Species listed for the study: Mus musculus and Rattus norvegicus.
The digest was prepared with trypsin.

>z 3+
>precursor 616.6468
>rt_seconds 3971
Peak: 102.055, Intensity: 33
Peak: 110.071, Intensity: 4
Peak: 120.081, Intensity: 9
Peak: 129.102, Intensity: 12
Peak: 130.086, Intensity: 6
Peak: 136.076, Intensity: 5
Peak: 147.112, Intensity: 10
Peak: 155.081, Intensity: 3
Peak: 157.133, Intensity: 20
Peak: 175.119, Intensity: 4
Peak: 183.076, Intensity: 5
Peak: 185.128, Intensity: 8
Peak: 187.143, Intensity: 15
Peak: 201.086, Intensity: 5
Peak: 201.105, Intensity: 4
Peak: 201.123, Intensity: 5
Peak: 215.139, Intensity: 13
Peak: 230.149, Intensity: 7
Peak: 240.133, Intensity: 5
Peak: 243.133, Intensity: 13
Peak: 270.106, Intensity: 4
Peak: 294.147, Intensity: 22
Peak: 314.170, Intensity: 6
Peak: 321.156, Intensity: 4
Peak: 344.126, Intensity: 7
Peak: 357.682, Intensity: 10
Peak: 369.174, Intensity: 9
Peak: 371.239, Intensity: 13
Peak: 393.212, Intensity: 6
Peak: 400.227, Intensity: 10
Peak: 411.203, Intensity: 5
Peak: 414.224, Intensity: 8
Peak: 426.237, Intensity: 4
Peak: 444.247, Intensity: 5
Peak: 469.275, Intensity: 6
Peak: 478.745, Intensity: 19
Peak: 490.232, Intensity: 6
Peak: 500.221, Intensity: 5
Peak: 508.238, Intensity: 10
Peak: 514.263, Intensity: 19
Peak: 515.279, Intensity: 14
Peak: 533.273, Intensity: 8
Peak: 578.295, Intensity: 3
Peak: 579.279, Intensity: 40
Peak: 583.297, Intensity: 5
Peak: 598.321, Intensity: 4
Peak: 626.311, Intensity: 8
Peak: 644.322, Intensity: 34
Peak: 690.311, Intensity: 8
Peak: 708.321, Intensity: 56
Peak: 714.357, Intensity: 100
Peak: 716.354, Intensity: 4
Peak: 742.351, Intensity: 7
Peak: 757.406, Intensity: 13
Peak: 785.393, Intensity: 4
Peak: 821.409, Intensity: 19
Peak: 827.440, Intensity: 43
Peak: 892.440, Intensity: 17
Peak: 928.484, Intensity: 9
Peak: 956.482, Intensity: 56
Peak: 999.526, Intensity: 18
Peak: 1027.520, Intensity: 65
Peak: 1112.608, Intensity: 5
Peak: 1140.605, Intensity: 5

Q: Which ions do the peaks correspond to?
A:
102.055	imm E
129.102	y1-H2O+
130.086	y1-NH3+
147.112	y1+
157.133	internal-AI-CO
183.076	internal-EA-H2O
185.128	internal-AI
187.143	a2+
201.086	internal-EA
215.139	b2+
230.149	y2-CH4SO+
243.133	internal-IE
294.147	y2+
314.170	internal-IEA
344.126	internal-PMD
357.682	b6++
371.239	b3+
393.212	y3+
411.203	y7++
414.224	b7++
444.247	y4-CH4SO+
478.745	b8++
490.232	y4-H2O+
500.221	internal-RPMD
508.238	y4+
514.263	b9++
515.279	y5-CH4SO+
579.279	y5+
644.322	y6-CH4SO+
690.311	y6-H2O+
708.321	y6+
714.357	b6+
757.406	y7-CH4SO+
821.409	y7+
827.440	b7+
892.440	y8+
928.484	a8+
956.482	b8+
999.526	a9+
1027.520	b9+
1112.608	a10+
1140.605	b10+

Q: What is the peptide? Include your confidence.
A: TIRPMDIEAIEAS[+27.9949]VM[+15.9949]K, very likely

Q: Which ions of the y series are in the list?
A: y1, y2, y3, y4, y5, y6, y7 and y8.

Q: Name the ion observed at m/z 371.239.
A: Peak m/z 371.239 -> b3+: the first 3 residues (TIR), charge 1+.